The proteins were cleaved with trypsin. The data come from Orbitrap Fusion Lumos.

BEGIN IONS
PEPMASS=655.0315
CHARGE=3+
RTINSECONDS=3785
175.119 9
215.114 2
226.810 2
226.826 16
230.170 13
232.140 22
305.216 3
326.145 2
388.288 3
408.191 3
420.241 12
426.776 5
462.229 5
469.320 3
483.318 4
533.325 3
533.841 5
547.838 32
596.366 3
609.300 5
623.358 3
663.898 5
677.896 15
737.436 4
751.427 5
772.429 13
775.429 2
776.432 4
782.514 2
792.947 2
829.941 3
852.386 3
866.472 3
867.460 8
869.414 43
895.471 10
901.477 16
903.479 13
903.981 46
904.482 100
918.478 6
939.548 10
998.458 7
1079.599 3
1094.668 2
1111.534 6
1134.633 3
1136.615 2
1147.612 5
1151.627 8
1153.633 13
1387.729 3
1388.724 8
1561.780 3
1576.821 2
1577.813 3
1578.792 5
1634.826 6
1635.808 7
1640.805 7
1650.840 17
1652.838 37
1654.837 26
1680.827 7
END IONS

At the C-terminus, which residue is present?
Arginine, i.e. R.

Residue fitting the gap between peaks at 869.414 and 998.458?
They sit 129.044 apart, and that matches glutamate (E) (residue mass 129.043).

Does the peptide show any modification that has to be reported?
Modified: yes (a TMTpro tag on the N-terminus and a TMTpro tag on K2).

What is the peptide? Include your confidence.
1) (tmtpro)-DK(tmtpro)LEPYFTEGR (prob. 0.99)

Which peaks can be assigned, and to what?
y1: 175.119
y2: 232.140
y4: 462.229
y5: 609.300
y7: 869.414
y8: 998.458
y9: 1111.534
y10²⁺: 772.429
b1: 420.241
b2²⁺: 426.776
b3²⁺: 483.318
b4: 1094.668
b4²⁺: 547.838
b5²⁺: 596.366
b6²⁺: 677.896
b7²⁺: 751.427
b9²⁺: 866.472
y2-NH3: 215.114
y7-NH3: 852.386
b8-H2O²⁺: 792.947
internal PYF: 408.191
cleaved tag: 305.216

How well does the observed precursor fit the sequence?
The calculated value is m/z 655.0309, and the resulting error is +1.0 ppm.

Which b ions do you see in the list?
b1, b2, b3, b4, b5, b6, b7 and b9.